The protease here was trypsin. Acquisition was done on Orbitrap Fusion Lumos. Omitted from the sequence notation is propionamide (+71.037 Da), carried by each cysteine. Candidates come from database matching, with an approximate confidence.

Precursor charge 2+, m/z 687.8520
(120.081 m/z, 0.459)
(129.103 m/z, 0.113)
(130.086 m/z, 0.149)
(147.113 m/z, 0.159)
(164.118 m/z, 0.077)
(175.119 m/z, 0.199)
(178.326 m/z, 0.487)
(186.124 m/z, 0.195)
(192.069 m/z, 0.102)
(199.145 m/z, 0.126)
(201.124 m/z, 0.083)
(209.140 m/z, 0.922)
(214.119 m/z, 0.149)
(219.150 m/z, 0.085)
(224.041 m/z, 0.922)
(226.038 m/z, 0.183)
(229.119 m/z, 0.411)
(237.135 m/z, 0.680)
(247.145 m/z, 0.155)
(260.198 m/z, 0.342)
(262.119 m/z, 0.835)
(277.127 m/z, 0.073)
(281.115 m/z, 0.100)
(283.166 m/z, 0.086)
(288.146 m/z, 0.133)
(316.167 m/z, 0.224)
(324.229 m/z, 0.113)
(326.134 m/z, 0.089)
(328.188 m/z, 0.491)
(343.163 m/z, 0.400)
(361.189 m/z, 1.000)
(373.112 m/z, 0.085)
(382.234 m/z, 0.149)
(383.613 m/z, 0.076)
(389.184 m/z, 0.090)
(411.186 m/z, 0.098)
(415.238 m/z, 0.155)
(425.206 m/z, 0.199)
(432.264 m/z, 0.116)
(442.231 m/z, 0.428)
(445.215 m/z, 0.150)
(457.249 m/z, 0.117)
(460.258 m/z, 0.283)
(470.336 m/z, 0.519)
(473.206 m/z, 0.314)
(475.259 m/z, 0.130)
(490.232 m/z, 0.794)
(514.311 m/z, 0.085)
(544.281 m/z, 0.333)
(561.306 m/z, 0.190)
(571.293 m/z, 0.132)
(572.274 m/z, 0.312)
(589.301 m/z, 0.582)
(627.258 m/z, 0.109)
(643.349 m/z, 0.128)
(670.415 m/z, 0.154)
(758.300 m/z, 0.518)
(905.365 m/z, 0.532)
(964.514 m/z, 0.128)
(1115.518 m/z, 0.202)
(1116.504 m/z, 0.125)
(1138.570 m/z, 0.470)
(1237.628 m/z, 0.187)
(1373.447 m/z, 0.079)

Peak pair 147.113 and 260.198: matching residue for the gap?
The observed gap, 113.085, agrees with the residue mass of leucine or isoleucine (L/I), 113.084.

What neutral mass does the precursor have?
Subtract 1.00728 from the m/z and multiply the result by 2: 1373.689 Da.

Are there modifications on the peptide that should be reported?
No, nothing to report.

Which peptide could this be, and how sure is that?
{"HVCSEMFPLLK": "99%"}

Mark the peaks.
  209.140 a2
  237.135 b2
  905.365 b7
  470.336 y4
  758.300 b6
  1138.570 y9
  120.081 F immonium
  260.198 y2
  1115.518 b9
  1237.628 y10
  147.113 y1
  130.086 y1-17
  964.514 y8
  324.229 int(PLL)
  129.103 y1-18
  627.258 b5
  411.186 b3

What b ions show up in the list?
b2, b3, b5, b6, b7 and b9.